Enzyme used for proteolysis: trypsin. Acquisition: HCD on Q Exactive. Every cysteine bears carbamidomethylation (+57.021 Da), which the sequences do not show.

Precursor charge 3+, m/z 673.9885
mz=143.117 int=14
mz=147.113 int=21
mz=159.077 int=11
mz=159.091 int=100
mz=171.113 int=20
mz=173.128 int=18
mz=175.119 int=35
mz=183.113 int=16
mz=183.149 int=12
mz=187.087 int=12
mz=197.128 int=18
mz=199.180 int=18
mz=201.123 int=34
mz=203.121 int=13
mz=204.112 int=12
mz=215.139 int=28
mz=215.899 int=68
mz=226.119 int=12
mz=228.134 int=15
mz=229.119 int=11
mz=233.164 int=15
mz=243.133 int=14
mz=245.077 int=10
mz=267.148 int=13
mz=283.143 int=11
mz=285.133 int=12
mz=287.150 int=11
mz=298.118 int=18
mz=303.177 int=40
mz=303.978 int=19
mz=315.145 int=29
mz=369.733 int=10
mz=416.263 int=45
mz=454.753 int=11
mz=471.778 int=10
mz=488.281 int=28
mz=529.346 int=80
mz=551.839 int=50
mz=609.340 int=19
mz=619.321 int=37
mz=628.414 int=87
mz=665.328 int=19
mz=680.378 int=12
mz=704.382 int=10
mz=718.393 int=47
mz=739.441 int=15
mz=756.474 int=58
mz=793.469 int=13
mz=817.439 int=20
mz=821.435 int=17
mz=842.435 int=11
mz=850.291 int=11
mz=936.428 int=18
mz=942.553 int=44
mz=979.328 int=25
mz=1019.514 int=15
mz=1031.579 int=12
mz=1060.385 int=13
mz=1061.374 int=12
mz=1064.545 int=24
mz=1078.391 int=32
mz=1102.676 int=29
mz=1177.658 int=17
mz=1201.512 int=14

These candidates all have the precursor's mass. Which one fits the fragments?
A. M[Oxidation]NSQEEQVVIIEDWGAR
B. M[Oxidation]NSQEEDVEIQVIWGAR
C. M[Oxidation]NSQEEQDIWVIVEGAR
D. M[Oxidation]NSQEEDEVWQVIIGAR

D, i.e. M[Oxidation]NSQEEDEVWQVIIGAR. Matching the b and y ions to the spectrum gives 2 for A, 6 for B, 2 for C and 11 for D.

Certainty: very strong
Peak assignments: [(159.09, "imm. W"), (175.12, "y1"), (303.18, "y3"), (416.26, "y4"), (471.78, "y8^2"), (529.35, "y5"), (628.41, "y6"), (739.44, "y7-17"), (756.47, "y7"), (850.29, "b7"), (942.55, "y8"), (979.33, "b8"), (1060.39, "b9-18"), (1061.37, "b9-17"), (1078.39, "b9")]